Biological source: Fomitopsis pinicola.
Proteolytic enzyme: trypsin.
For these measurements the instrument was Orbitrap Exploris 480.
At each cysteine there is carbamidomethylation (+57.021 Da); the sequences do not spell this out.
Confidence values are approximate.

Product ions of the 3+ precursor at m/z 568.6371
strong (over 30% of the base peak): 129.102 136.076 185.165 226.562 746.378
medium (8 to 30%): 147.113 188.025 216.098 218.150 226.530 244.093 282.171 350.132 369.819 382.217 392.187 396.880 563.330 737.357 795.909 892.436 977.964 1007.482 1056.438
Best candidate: IVNELKDEAEPYRK
Probability correct: 0.90
Elemental formula: C75H122N20O25 | Calculated mass: 1702.8890 Da | Error: +0.3 ppm | Share of listed intensity explained: 52% | Bond coverage: 5 of 13 | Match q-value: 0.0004 | Observed mass: 1702.889 Da | Order not shown by the fragments: N3-K6, D7-E10, P11-R13
Annotation: 147.113 -> y1, 563.330 -> y4, 282.171 -> y4++, 1007.482 -> y8, 746.378 -> y12++, 795.909 -> y13++, 129.102 -> y1-H2O, 185.165 -> a2, 216.098 -> internal NE-CO, 244.093 -> internal NE, 136.076 -> Imm-Y